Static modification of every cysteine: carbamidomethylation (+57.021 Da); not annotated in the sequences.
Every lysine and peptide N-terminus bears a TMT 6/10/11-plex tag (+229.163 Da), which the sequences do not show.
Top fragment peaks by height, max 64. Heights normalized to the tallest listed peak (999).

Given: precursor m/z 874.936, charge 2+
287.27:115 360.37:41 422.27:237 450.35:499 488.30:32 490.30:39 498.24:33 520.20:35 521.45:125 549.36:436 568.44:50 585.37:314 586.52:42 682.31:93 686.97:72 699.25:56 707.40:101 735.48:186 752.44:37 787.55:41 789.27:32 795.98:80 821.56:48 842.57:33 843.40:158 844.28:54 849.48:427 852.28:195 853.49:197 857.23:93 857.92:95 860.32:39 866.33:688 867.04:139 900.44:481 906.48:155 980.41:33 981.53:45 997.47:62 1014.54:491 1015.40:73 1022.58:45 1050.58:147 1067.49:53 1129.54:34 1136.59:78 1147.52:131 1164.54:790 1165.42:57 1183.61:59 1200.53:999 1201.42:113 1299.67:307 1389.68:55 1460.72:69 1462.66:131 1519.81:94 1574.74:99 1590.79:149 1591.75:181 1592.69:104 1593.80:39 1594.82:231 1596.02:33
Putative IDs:
1. GYVWNGGSNPQANR	very high
Modified residues: only the fixed ones; Molecular formula: C73[13C]4H114N23[15N]O23; Theoretical neutral mass: 1747.8593 Da; Explained intensity: 79%; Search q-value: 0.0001; Measured neutral mass: 1747.857 Da; Residues the ladder does not order: G7-S8
Labelled peaks:
287.27 → b_1
360.37 → y_3
422.27 → a_2
450.35 → b_2
488.30 → y_4
521.45 → a_3
549.36 → b_3
568.44 → y_5-NH3
585.37 → y_5
586.52 → y_5 isotope
682.31 → y_6-NH3
699.25 → y_6
707.40 → a_4
735.48 → b_4
821.56 → a_5
843.40 → y_8
844.28 → y_8 isotope
849.48 → b_5
866.33 → precursor-H2O++
900.44 → y_9
906.48 → b_6
997.47 → y_10-NH3
1014.54 → y_10
1015.40 → y_10 isotope
1022.58 → a_8
1050.58 → b_8
1136.59 → a_9
1147.52 → b_9-NH3
1164.54 → b_9
1165.42 → b_9 isotope
1183.61 → y_11-NH3
1200.53 → y_11
1201.42 → y_11 isotope
1299.67 → y_12
1389.68 → b_11
1460.72 → b_12
1462.66 → y_13
1574.74 → b_13

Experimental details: Source organism: Homo sapiens. Recorded for this sample: fraction: 5. Proteins were digested with trypsin. Instrument: Orbitrap Fusion Lumos, CID. Fragments were measured at unit resolution, so match them within 0.5 m/z.